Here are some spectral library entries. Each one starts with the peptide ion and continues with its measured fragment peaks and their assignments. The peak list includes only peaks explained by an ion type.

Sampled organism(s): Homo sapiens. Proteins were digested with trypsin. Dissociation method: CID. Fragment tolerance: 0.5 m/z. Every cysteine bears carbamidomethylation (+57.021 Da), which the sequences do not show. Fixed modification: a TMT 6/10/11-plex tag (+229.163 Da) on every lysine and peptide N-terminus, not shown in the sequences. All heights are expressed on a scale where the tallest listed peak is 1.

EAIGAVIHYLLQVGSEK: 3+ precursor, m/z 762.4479
376.25  0.16 (y1)
505.24  0.06 (y2)
510.75  0.15 (b8(2+))
592.32  0.43 (y3)
631.22  0.03 (y4-H2O)
649.21  1.00 (y4)
671.20  0.06 (b5)
705.52  0.31 (b11(2+))
748.43  0.23 (y5)
769.29  0.16 (b12(2+))
818.97  0.37 (b13(2+))
847.41  0.13 (b14(2+))
876.53  0.19 (y6)
883.53  0.15 (b7)
891.11  0.09 (b15(2+))
989.43  0.10 (y7)
1020.36  0.04 (b8)
1102.55  0.07 (y8)
1265.72  0.03 (y9)
Confidence in the match: 0.99